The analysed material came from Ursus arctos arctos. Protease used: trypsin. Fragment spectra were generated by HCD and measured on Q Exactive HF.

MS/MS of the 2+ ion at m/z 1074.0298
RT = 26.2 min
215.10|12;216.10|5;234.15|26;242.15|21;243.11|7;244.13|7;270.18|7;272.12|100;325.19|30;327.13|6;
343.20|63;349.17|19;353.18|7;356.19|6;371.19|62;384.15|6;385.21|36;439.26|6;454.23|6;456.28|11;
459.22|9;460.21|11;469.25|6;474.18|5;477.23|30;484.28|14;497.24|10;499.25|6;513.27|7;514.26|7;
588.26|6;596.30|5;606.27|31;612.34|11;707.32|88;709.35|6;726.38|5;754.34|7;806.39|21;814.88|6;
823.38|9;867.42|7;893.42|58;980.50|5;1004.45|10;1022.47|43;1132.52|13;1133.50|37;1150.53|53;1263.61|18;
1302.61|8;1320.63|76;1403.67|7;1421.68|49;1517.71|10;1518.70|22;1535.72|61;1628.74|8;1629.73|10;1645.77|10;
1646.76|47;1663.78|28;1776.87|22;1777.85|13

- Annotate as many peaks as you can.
  b3 = 272.12 | y6 = 707.32 | y12 = 1320.63 | a4 = 343.20 | b4 = 371.19 | y14 = 1535.72 | y8 = 893.42 | y10 = 1150.53 | y13 = 1421.68 | y15-NH3 = 1646.76 | y9 = 1022.47 | y10-NH3 = 1133.50 | int(DGVI) = 385.21 | y5 = 606.27 | y4 = 477.23 | y15 = 1663.78 | y2 = 234.15 | y14-NH3 = 1518.70 | y16 = 1776.87 | y7 = 806.39 | int(IQ) = 242.15 | y3 = 349.17 | y11 = 1263.61 | b5 = 484.28 | y10-H2O = 1132.52 | b2 = 215.10 | y4-NH3 = 460.21 | b6 = 612.34 | a5 = 456.28 | y15-H2O = 1645.77 | y14-H2O = 1517.71 | y9-H2O = 1004.45 | y15-H2O 2+ = 823.38 | y4-H2O = 459.22 | y12-H2O = 1302.61 | b9-NH3 = 867.42 | int(QN) = 243.11 | y13-H2O = 1403.67 | a3 = 244.13 | int(GVI) = 270.18 | b4-H2O = 353.18 | y5-H2O = 588.26 | int(IQN) = 356.19 | b7-NH3 = 709.35 | int(TEQD) = 474.18 | b7 = 726.38 | b10-NH3 = 980.50 | int(NT) = 216.10

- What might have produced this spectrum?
  VDGVIQNTGIQESVTEQDSK
P(correct): 0.99

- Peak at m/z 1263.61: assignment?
  The peak at m/z 1263.61 is y11: the last 11 residues (IQESVTEQDSK), charge 1+.

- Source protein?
  Immunoglobulin kappa constant (IGKC, A0A452S7L6, Ursus americanus), residues 56 to 75 (other genes whose proteins hold it: 1).